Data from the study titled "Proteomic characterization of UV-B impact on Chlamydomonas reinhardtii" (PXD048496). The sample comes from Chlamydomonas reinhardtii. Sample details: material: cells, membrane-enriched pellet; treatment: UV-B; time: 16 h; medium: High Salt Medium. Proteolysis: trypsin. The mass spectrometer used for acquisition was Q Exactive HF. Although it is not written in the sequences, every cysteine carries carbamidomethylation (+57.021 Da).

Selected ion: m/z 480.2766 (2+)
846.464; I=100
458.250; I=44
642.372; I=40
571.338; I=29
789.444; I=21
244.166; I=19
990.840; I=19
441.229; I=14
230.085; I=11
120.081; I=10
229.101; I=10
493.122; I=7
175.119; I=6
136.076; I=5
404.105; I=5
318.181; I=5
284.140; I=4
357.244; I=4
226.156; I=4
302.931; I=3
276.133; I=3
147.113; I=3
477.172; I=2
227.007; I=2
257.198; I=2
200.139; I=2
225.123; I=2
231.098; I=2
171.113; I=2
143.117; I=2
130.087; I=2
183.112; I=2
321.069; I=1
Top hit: LGFALPWR
Probability: 99%
Mass error: -0.2 ppm
Share of listed intensity explained: 72%
Cleavages seen: 6 of 7
Protein's organism: Chlamydomonas reinhardtii
Order not fixed by the main ion series: P6-W7
Ion assignments:
* 120.081 = F immonium
* 143.117 = a2
* 171.113 = b2
* 175.119 = y1
* 276.133 = int GFA
* 284.140 = int PW
* 318.181 = b3
* 441.229 = y3-NH3
* 458.250 = y3
* 571.338 = y4
* 642.372 = y5
* 789.444 = y6
* 846.464 = y7